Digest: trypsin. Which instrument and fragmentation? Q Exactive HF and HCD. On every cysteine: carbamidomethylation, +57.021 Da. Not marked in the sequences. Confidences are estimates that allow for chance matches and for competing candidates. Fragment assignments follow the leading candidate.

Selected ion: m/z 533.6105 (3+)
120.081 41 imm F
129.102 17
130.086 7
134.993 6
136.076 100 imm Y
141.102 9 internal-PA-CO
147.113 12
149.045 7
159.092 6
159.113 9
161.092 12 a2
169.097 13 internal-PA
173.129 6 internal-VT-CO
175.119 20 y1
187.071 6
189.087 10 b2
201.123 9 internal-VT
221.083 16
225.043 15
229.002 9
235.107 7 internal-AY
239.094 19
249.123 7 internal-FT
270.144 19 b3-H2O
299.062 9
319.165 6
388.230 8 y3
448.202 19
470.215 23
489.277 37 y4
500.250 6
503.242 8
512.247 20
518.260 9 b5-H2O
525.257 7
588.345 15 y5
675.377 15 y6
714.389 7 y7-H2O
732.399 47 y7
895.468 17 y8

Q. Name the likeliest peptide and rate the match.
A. TSVFTPAYGSVTNVR
Chance of being right: 0.99

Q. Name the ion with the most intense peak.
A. The ion observed at m/z 136.076 is imm Y. It represents the immonium ion of tyrosine.

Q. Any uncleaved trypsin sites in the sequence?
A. No site was missed.